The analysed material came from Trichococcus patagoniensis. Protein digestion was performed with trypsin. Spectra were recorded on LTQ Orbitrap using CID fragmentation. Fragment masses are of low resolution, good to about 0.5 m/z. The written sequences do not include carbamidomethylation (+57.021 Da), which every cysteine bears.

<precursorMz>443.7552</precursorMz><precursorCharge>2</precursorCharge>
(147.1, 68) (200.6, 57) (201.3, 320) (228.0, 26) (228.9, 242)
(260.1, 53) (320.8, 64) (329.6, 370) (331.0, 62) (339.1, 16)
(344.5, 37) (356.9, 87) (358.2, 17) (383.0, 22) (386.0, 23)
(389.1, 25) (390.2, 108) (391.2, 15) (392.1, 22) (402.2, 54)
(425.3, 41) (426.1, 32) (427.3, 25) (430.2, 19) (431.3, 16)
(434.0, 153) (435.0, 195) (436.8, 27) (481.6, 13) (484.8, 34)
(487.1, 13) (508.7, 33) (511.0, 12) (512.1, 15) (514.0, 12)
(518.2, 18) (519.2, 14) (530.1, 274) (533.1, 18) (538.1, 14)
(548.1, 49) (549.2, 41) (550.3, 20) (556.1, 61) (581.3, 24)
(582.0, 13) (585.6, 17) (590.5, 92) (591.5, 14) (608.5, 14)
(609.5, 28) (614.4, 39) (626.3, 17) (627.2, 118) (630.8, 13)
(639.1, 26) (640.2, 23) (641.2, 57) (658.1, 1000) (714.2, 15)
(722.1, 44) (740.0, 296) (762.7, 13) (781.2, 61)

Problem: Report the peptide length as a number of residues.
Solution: Residue count: 8.

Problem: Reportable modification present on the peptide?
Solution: No.

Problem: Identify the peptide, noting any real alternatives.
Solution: DIQQAALK
Confidence: 99%

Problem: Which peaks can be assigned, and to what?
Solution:
ion	m/z
y6	658.1
y6^2	329.6
y4^2 or a2	201.3
b7	740.0
y5	530.1
b2	228.9
b6	627.2
b3	356.9
y3	331.0
b5	556.1
y6-NH3	641.2
y4	402.2
y2	260.1
b7-H2O	722.1